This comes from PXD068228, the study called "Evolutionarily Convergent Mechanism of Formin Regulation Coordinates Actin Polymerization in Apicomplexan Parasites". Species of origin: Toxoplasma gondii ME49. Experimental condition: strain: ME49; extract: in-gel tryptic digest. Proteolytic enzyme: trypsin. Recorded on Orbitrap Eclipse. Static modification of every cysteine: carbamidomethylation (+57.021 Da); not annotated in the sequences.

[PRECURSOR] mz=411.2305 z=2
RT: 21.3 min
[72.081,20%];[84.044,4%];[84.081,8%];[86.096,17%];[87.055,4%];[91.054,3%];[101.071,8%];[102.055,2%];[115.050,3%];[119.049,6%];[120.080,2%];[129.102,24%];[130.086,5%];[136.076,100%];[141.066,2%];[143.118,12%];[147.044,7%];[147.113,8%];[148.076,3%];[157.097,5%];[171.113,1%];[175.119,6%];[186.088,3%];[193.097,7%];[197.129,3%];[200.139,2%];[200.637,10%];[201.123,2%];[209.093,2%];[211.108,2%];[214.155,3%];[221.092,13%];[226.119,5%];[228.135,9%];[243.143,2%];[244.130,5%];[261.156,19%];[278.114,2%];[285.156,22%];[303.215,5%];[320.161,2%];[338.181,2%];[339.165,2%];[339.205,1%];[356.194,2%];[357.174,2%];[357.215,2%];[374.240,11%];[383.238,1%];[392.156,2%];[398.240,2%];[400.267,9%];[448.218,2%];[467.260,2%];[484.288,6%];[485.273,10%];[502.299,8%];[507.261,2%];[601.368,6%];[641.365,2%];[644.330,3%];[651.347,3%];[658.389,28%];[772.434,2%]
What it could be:
#1 YGVQINK 99%
Chemical formula: C37H60N10O11; Monoisotopic mass: 820.4443 Da; Share of listed intensity explained: 72%; Bond coverage: 6 of 6; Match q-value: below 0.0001; Order not shown by the fragments: none
Peak identities: 72.081 immonium V; 84.044 immonium Q-17; 84.081 immonium K-17; 86.096 immonium L/I; 87.055 immonium N; 101.071 immonium Q; 129.102 y1-18; 130.086 y1-17; 136.076 immonium Y; 147.113 y1; 157.097 internal-GV; 193.097 a2; 200.139 internal-VQ-28; 221.092 b2; 228.135 internal-VQ; 243.143 y2-18; 244.130 y2-17; 261.156 y2; 320.161 b3; 356.194 internal-QIN; 357.215 y3-17; 374.240 y3; 398.240 internal-GVQI; 448.218 b4; 484.288 y4-18; 485.273 y4-17; 502.299 y4; 601.368 y5; 641.365 y6-17; 658.389 y6
Likely also present: GGAVENLEVKEDPKR, charge 4, m/z 410.97; its peaks: 115.050 b2; 175.119 y1; 186.088 b3; 285.156 b4; 303.215 y2; 400.267 y3; 772.434 y6